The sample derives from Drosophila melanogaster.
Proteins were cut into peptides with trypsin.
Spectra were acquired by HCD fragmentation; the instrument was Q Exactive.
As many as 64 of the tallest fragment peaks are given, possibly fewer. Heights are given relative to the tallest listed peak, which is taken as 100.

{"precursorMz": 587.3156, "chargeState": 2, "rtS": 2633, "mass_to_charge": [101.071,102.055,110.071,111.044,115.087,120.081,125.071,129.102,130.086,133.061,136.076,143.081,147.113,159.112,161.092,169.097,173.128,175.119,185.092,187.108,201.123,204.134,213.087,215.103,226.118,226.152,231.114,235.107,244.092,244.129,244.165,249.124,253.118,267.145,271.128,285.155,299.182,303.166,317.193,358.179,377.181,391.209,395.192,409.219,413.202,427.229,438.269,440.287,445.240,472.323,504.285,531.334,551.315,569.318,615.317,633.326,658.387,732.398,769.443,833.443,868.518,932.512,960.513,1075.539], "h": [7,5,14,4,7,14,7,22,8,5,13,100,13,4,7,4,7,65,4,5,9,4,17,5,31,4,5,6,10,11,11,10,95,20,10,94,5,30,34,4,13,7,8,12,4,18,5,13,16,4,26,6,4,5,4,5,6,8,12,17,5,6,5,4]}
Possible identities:
* DQLIVFHSSK, 0.55
Fragment ions: 303.17 (y3-H2O); 129.10 (y1-H2O); 427.23 (b7^2+); 110.07 (Imm-H); 120.08 (Imm-F); 147.11 (y1); 244.09 (b2); 130.09 (y1-NH3); 101.07 (Imm-Q); 569.32 (b5); 551.32 (b5-H2O)